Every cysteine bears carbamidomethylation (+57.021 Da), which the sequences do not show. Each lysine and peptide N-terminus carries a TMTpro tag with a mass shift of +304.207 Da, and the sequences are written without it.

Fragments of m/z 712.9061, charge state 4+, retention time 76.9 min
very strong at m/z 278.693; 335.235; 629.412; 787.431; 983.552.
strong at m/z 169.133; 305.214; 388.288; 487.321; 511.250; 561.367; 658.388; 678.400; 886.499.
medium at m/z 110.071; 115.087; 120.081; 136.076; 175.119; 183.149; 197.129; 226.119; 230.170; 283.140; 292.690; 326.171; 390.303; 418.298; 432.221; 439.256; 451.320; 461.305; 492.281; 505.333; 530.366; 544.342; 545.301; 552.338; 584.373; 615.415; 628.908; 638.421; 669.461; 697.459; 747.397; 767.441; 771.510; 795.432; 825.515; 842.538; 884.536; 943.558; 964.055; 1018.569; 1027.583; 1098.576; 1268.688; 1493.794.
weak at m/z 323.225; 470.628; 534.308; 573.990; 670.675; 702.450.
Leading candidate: IS[Phospho]PIQKPQGLDPVEILQER (90%)
Modifications: phosphorylation on S2; Elemental formula: C112[13C]14H213N28[15N]4O39P; Theoretical neutral mass: 2847.5756 Da; Precursor mass error: +6.9 ppm; Protein's organism: Homo sapiens; Precursor neutral mass: 2847.595 Da
Peak annotations: 983.552 -> y(8) | 787.431 -> y(6) | 629.412 -> b(6)-H3PO4++ | 487.321 -> b(2)-H3PO4 | 678.400 -> b(6)++ | 305.214 -> tag ion | 511.250 -> internal-PQGLD | 169.133 -> internal-PV-CO | 658.388 -> y(5) | 561.367 -> internal-QK | 886.499 -> y(7) | 418.298 -> b(1) | 545.301 -> y(4) | 226.119 -> internal-PQ | 1098.576 -> y(9) | 283.140 -> internal-PQG | 1268.688 -> y(11) | 1493.794 -> y(13) | 795.432 -> b(4) | 884.536 -> b(11)-H3PO4++ | 197.129 -> internal-PV | 697.459 -> b(4)-H3PO4 | 767.441 -> a(4) | 432.221 -> y(3) | 326.171 -> internal-LDP | 825.515 -> b(5)-H3PO4 | 175.119 -> y(1) | 492.281 -> y(8)++ | 747.397 -> y(13)++ | 439.256 -> internal-PVEI | 552.338 -> internal-PVEIL | 584.373 -> b(3)-H3PO4 | 390.303 -> a(1) | 1027.583 -> y(15)++ | 1018.569 -> y(15)-H2O++

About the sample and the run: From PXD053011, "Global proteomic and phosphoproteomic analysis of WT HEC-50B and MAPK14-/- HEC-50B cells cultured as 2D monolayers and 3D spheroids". The sample was taken from Homo sapiens. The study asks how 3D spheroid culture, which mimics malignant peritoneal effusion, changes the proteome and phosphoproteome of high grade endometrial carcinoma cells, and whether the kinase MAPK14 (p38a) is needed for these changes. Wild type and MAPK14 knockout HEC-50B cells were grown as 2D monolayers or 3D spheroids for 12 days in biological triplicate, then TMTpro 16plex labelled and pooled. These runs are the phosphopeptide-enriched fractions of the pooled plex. The digestion used trypsin. The measurements used Orbitrap Exploris 480 as the mass spectrometer and HCD for fragmentation.